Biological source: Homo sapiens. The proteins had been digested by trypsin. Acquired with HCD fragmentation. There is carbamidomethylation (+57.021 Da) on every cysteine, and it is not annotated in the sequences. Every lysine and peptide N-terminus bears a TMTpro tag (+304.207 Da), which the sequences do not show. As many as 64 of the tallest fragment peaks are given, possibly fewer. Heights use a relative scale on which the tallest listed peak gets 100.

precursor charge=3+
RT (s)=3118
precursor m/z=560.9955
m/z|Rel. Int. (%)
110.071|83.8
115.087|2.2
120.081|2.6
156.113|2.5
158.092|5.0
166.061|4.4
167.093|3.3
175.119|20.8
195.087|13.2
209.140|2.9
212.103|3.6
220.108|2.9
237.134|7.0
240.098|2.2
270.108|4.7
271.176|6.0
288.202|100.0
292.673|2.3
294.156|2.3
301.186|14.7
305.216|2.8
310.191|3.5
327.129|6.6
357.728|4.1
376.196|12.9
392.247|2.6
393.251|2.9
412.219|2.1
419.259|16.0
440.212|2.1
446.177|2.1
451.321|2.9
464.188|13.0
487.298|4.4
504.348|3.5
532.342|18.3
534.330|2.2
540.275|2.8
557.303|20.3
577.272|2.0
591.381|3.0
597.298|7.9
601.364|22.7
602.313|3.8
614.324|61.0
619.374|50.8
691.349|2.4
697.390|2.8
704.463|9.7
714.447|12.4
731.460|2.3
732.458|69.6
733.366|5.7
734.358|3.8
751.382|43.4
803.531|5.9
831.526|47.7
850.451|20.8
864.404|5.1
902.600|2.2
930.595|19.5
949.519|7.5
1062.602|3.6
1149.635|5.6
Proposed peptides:
* NLSLVVHGPGDLR - very high
Modified residues: only the fixed ones; Calculated mass: 1679.9643 Da; Intensity explained: 89%; Bond coverage: 10 of 12; Source protein: Sorbitol dehydrogenase (SORD, Q00796); Residues: 9-21; Neutral mass: 1679.965 Da; Specificity: one end was not made by the enzyme
Peak assignments:
175.119 y1 +R
288.202 y2 +L
557.303 y5 +PGD
614.324 y6 +G
751.382 y7 +H
376.196 y7 2+
850.451 y8 +V
949.519 y9 +V
1062.602 y10 +L
1149.635 y11 +S
419.259 b1 +N
532.342 b2 +L
619.374 b3 +S
732.458 b4 +L
831.526 b5 +V
930.595 b6 +V
534.330 b7 2+ +H
697.390 b11 2+
158.092 y1-NH3
271.176 y2-NH3
540.275 y5-NH3
597.298 y6-NH3
733.366 y7-H2O
734.358 y7-NH3
601.364 b3-H2O
714.447 b4-H2O
504.348 a2
591.381 a3
704.463 a4
803.531 a5
902.600 a6
167.093 internal HG-CO
195.087 internal HG
209.140 internal VH-CO
212.103 internal GPG
237.134 internal VH
270.108 internal PGD
294.156 internal VHG
327.129 internal GPGD
110.071 H immonium
305.216 intact tag